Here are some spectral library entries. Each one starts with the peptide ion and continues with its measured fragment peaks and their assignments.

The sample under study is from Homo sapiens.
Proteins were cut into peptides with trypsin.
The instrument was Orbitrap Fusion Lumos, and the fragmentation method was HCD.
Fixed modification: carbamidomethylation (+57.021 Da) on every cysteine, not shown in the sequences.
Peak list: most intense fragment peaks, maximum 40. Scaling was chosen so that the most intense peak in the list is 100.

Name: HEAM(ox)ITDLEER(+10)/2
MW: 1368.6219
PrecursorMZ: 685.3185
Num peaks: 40
110.071 44 imm H
136.076 7
178.054 58
185.128 15 y1
210.026 13
216.098 7
221.104 7
239.115 33 a2
249.099 22 b2-H2O
267.110 91 b2
314.171 26 y2
320.137 16 b3-H2O
338.147 13 b3
421.184 6 b4-CH4SO
485.184 10 b4
556.298 33 y4
560.281 18
598.268 7 b5
635.311 9
644.314 9
652.818 7
653.322 95 precursor-CH4SO^2+
659.348 8
667.313 8
671.326 11 y5
676.316 16 precursor-H2O^2+
772.373 33 y6
814.343 10 b7
822.416 6
885.458 23 y7
968.494 28 y8-CH4SO
992.466 6 b9-CH4SO
1032.492 16 y8
1038.528 7
1039.531 100 y9-CH4SO
1056.467 7 b9
1103.529 71 y9
1153.555 9
1168.573 45 y10-CH4SO
1232.570 33 y10
Conf.: high, 99%

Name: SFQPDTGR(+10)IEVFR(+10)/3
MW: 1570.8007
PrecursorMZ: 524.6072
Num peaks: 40
120.080 16 imm F
129.102 4
136.075 7
137.116 6
143.117 5
162.090 3
173.128 8
185.126 10 y1
185.165 4
187.144 3
199.180 5
201.123 7
207.093 3
207.112 42 a2
210.025 8
213.086 7 int(PD)
235.077 4
235.107 10 b2
309.199 4
431.264 7 y3
440.571 11
499.288 33 y8^2+
519.251 3
528.296 3
556.802 11 y9^2+
596.319 4 y10-H2O^2+
604.840 7
605.329 100 y10^2+
612.860 4
613.362 25
643.354 3
651.850 3
660.352 9 y11-H2O^2+
660.848 18 y11-NH3^2+
669.359 30 y11^2+
823.479 8
900.548 8
1013.648 5
1128.657 4
1225.714 8
Conf.: high, 99%